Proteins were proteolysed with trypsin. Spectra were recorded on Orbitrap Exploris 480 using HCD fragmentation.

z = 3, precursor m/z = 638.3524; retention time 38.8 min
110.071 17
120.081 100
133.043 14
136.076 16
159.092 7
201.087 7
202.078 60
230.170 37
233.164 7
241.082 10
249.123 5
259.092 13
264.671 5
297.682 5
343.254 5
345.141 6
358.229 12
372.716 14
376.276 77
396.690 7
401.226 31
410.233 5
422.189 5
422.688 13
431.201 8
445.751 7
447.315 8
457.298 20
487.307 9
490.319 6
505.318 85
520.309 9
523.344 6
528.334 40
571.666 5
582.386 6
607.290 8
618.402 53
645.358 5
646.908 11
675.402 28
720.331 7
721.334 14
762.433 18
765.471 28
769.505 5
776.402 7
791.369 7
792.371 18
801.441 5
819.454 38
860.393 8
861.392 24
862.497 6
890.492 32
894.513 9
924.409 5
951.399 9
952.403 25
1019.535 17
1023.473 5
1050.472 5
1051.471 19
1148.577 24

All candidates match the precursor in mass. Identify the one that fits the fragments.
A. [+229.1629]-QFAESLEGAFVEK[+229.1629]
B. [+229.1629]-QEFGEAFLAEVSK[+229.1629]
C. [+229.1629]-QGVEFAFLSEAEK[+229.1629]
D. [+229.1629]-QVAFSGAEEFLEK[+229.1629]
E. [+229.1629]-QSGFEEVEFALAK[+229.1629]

It's D: [+229.1629]-QVAFSGAEEFLEK[+229.1629]. b and y ions matched: 3 for A, 2 for B, 3 for C, 14 for D and 3 for E.

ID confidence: 0.99
Ion assignments:
- 120.081: imm F
- 505.318: y2
- 376.276: y1
- 618.402: y3
- 528.334: b3
- 819.454: b6
- 230.170: intact tag
- 890.492: b7
- 675.402: b4
- 765.471: y4
- 1148.577: b9
- 457.298: b2
- 762.433: b5
- 1019.535: b8
- 259.092: internal EE
- 358.229: b1
- 241.082: internal EE-H2O
- 487.307: y2-H2O
- 894.513: y5
- 201.087: internal AE
- 862.497: a7
- 345.141: internal SGAE
- 801.441: b6-H2O